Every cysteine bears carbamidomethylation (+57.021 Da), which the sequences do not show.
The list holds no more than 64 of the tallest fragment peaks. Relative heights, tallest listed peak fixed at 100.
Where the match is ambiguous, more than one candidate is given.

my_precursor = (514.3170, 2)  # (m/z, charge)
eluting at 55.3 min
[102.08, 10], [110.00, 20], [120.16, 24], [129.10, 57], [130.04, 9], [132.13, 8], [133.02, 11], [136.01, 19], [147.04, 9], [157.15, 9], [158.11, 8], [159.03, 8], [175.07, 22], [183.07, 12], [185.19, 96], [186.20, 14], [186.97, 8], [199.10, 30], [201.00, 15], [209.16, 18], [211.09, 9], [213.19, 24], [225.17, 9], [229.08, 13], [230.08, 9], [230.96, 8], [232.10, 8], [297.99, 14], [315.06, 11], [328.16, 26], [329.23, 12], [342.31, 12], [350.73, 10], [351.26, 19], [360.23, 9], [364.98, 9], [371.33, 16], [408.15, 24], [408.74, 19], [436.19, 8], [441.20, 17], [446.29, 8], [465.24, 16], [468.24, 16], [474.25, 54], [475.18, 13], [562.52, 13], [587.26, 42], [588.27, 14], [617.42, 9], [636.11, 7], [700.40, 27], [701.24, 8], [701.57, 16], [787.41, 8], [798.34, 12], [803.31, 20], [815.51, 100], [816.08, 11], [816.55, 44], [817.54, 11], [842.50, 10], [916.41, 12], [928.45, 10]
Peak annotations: y_1 +R = 175.07; y_2 +G = 232.10; y_3 +K = 360.23; y_4 +N = 474.25; y_5 +I = 587.26; y_6 +L = 700.40; y_6++ = 350.73; y_7 +D = 815.51; y_8 +L = 928.45; b_2 +VL = 213.19; b_3 +D = 328.16; b_4 +L = 441.20; a_2 = 185.19; y_4 iso1 = 475.18; y_5 iso1 = 588.27; y_6 iso1 = 701.24
Peptide candidates:
#1 VLDLINKGR | 99%
Mods: none | Precursor mass error: +0.8 ppm | Cleavages seen: 8 of 8 | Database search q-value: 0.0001 | Source protein: Histidine-rich glycoprotein (Hrg, Q9ESB3) | Residues: 34-42

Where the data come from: Source organism: Mus musculus. Digest: trypsin. Fragments were measured at unit resolution, so match them within 0.5 m/z.